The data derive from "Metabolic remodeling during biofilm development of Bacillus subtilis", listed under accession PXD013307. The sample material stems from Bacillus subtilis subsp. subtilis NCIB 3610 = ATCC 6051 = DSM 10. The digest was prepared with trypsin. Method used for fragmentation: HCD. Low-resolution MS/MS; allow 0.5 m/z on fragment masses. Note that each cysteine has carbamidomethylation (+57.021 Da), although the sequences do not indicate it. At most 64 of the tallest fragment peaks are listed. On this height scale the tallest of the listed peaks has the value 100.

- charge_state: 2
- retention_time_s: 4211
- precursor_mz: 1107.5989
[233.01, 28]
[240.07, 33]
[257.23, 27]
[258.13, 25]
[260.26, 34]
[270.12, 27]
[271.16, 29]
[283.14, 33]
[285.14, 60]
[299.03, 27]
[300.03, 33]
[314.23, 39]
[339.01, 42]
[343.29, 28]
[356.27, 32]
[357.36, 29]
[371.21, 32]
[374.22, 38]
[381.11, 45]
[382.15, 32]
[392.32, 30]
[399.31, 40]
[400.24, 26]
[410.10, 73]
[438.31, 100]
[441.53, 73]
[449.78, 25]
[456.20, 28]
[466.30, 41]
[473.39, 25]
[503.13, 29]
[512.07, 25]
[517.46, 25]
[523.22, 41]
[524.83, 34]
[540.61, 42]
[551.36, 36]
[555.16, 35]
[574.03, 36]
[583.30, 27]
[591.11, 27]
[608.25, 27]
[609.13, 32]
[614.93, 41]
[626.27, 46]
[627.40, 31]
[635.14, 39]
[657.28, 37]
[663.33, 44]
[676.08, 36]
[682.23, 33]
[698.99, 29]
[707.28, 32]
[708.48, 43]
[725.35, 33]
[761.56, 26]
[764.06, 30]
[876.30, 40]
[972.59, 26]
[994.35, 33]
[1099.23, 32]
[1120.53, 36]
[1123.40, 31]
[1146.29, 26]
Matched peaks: 381.11 is y3; 1120.53 is y11; 285.14 is b3; 356.27 is b4; 555.16 is b6; 626.27 is b7; 725.35 is b8; 410.10 is b5-NH3; 608.25 is b7-H2O; 707.28 is b8-H2O; 257.23 is a3
Sequence: NGIAAQAVGIAQGALDAALQYAK
Match probability: 90%
Theoretical neutral mass: 2213.1804 Da | Error: +1.3 ppm | Explained intensity: 20% | Bond coverage: 7 of 22 | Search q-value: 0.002 | Protein: Acyl-CoA dehydrogenase (acdA, P45867) | Position in protein: 244-266 | Protein's organism: Bacillus subtilis | Order taken from the database: N1-I3, A5-Q6, G9-Q12, G13-Q20, Y21-K23